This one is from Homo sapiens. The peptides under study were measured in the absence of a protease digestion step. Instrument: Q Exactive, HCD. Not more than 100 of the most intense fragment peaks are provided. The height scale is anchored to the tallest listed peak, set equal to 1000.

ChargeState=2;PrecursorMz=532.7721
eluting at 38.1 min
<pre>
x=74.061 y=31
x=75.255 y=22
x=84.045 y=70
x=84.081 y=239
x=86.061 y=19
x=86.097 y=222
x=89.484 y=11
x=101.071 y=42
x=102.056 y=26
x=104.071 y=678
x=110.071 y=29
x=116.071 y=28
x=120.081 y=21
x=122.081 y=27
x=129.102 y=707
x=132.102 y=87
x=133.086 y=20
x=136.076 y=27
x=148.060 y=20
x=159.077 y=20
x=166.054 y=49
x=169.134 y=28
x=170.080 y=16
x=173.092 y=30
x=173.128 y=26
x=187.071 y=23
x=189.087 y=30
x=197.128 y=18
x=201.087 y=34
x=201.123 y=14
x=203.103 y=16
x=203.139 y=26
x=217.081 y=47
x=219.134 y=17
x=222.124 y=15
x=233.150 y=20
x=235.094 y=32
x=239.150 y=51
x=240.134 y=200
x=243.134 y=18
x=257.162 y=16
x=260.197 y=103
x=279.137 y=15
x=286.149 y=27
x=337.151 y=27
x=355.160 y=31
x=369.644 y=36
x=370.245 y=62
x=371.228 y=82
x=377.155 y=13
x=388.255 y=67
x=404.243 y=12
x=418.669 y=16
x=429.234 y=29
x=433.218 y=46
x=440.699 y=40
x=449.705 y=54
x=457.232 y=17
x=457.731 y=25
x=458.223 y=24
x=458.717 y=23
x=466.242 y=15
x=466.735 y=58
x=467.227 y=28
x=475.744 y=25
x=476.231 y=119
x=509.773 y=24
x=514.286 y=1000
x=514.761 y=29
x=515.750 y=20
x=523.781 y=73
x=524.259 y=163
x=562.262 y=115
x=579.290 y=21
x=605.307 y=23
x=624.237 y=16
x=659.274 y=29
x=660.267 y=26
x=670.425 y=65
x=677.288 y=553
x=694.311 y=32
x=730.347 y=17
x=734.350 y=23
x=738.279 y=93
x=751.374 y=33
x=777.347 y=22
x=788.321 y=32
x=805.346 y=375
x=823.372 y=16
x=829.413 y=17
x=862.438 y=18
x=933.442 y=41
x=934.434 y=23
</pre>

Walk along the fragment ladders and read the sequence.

The precursor is at m/z 532.7721, its charge is 2+, and its neutral mass is 1063.530 Da.

For the y series, read from the C-terminus and start from water plus a proton (19.018):
y1 132.102: +113.084 = L/I
y2 260.197: +128.095 = K
y3 388.255: +128.058 = Q
MH+ exceeds the last y ion by 676.28, corresponding to a gap that this step does not resolve

b-ion series, N-terminus onward, starting at 1.007 (a proton):
b2 286.149: +285.142 = a gap consistent with E + R, or V + W
b3 433.218: +147.069 = F
b4 562.262: +129.044 = E
b5 677.288: +115.026 = D
b6 805.346: +128.058 = Q
b7 933.442: +128.096 = K
Going from the last b ion to the whole peptide (MH+ minus water): 113.08 = L/I

Result: [gap 285.142]FEDQKL, incomplete where a mass is shown. Leu and Ile weigh the same, so both are written L.

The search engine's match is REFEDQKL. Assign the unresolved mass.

RE accounts for the 285.142 gap (calc. 285.144).
Peptide mass: 1063.530 Da (calculated).

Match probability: 99%
Fragment annotation:
m/z 84.045: immonium E-H2O
m/z 84.081: immonium K-NH3
m/z 86.097: immonium L/I
m/z 101.071: immonium Q
m/z 102.056: immonium E
m/z 120.081: immonium F
m/z 132.102: y1
m/z 260.197: y2
m/z 286.149: b2
m/z 370.245: y3-H2O
m/z 371.228: y3-NH3
m/z 388.255: y3
m/z 433.218: b3
m/z 458.223: b7-H2O^2
m/z 467.227: b7^2
m/z 524.259: p-NH3^2
m/z 562.262: b4
m/z 659.274: b5-H2O
m/z 660.267: b5-NH3
m/z 677.288: b5
m/z 777.347: a6
m/z 788.321: b6-NH3
m/z 805.346: b6
m/z 933.442: b7